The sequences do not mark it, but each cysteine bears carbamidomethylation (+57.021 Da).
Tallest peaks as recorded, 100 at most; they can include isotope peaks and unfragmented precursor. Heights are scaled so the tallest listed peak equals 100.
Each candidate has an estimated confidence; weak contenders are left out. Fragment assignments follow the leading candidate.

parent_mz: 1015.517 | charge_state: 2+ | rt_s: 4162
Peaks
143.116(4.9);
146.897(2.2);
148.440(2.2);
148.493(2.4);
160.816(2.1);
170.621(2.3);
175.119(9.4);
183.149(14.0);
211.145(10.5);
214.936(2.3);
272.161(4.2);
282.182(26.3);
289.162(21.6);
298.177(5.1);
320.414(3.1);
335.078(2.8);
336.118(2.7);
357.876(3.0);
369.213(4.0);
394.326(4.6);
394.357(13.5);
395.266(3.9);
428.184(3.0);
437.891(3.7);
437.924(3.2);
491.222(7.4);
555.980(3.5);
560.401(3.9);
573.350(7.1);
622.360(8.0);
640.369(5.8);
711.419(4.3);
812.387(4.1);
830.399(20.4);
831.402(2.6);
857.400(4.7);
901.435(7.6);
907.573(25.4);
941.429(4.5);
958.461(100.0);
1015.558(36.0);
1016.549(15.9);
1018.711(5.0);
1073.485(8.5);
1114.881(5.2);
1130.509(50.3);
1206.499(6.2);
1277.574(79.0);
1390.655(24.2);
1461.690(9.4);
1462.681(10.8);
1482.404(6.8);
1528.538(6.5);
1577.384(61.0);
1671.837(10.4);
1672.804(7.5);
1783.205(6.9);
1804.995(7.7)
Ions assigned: 175.119 y1, 289.162 y2, 491.222 y4, 830.399 y7, 901.435 y8, 958.461 y9, 1073.485 y10, 1130.509 y11, 1277.574 y12, 1390.655 y13, 1461.690 y14, 1671.837 y16, 272.161 b3, 640.369 b7, 812.387 y7-H2O, 941.429 y9-NH3, 622.360 b7-H2O, 183.149 int. PI-CO, 211.145 int. PI, 282.182 int. PIA, 298.177 int. LSP, 369.213 int. SPIA, 395.266 int. PIAI, 831.402 y7 13C
Peptide matches:
1) TGLSPIAIFGN[Deamidated]GAPIESDNR - 0.99
Elemental formula: C88H140N24O31 | Bonds covered: 13 of 19 | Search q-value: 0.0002 | Precursor neutral mass: 2029.019 Da | Residues the ladder does not order: T1-L3, P5-I6, P14-E16, S17-D18

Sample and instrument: The specimen is from Schistosoma mansoni. Sample conditions: material: esophageal fragment; time: adult, 45 days after mouse infection. Digestion of the proteins employed trypsin.